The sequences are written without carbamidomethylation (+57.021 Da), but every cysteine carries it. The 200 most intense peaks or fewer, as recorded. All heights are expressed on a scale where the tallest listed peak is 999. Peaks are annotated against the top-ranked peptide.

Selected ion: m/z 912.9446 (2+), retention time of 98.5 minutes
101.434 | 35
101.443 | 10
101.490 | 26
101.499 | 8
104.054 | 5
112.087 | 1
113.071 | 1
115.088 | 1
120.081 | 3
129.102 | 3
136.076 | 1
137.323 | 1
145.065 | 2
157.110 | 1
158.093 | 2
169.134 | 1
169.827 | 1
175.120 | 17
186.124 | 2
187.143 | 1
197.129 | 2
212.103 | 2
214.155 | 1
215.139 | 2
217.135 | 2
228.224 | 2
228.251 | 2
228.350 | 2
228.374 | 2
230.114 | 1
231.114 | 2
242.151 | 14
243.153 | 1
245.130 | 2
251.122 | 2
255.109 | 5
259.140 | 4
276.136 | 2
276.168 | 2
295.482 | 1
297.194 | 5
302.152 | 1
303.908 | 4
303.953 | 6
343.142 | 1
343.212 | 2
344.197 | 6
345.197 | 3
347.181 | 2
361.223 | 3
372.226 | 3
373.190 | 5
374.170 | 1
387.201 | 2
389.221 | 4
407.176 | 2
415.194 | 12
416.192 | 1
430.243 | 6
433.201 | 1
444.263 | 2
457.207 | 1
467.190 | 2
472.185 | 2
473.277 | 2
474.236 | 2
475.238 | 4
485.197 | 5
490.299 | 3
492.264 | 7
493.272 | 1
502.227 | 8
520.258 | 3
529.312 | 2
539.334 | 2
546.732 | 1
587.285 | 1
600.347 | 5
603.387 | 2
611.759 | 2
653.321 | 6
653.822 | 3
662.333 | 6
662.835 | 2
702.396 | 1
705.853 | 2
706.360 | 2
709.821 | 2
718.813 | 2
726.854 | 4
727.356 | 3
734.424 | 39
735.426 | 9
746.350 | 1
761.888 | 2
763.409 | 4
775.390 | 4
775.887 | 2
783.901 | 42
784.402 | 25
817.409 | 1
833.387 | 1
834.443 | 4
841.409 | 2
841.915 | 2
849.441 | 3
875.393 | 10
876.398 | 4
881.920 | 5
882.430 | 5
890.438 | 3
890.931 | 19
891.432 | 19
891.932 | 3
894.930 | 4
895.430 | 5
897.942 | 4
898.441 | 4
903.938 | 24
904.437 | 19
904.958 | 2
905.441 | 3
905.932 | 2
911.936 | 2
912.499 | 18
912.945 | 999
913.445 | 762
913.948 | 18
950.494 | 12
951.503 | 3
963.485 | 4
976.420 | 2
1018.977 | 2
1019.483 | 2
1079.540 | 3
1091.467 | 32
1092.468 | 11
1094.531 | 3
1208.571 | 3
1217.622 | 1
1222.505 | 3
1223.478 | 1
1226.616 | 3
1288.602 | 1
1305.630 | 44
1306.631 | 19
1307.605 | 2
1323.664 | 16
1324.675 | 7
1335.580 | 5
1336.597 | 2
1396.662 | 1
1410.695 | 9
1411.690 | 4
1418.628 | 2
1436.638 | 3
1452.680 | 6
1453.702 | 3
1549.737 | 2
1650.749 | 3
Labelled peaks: 175.120 y1 +R, 276.168 y2 +T, 490.299 y4 +TL, 603.387 y5 +L, 734.424 y6 +M, 849.441 y7 +D, 950.494 y8 +T, 1079.540 y9 +E, 1226.616 y10 +F, 1323.664 y11 +P, 662.333 y11 2+, 1410.695 y12 +S, 705.853 y12 2+, 783.901 y13 2+ +R, 841.409 y14 2+ +D, 415.194 b3 +(ac)-TDR, 502.227 b4 +S, 746.350 b6 +PF, 875.393 b7 +E, 976.420 b8 +T, 1091.467 b9 +D, 1222.505 b10 +M, 611.759 b10 2+, 1335.580 b11 +L, 1436.638 b12 +T, 718.813 b12 2+, 1549.737 b13 +L, 1650.749 b14 +T, 157.110 y1-H2O, 158.093 y1-NH3, 259.140 y2-NH3, 372.226 y3-NH3, 473.277 y4-NH3, 1305.630 y11-H2O, 653.321 y11-H2O 2+, 775.390 y13-NH3 2+, 485.197 b4-NH3, 1418.628 b12-H2O, 709.821 b12-H2O 2+, 387.201 a3, 903.938 p-H2O 2+, 912.945 p 2+, 187.143 internal-LT-CO, 197.129 internal-LT-H2O, 215.139 internal-LT, 217.135 internal-PF-CO, 245.130 internal-PF, 374.170 internal-PFE, 104.054 Imm-M, 112.087 Imm-R-NH3, 120.081 Imm-F, 653.822 y11-H2O 2+ 13C, 662.835 y11 2+ 13C, 706.360 y12 2+ 13C, 735.426 y6 13C, 775.887 y13-NH3 2+ 13C, 784.402 y13 2+ 13C, 841.915 y14 2+ 13C, 876.398 b7 13C, 904.437 p-H2O 2+ 13C, 913.445 p 2+ 13C, 913.948 p 2+ 13C2, 951.503 y8 13C, 1092.468 b9 13C, 1306.631 y11-H2O 13C, 1324.675 y11 13C, 1411.690 y12 13C
Suggested sequence: (ac)-TDRSPFETDMLTLTR
How sure: confident
PTMs: acetylation on the N-terminus
Chemical formula: C77H125N21O28S
Monoisotopic mass: 1823.8724 Da
Error: +1.3 ppm
Intensity explained: 86%
Bond coverage: 14 of 14
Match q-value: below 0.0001
Neutral mass: 1823.875 Da
Order not shown by the fragments: none

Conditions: Taxonomy: Mus musculus. Enzyme used for proteolysis: trypsin. These are HCD spectra acquired on Q Exactive HF-X.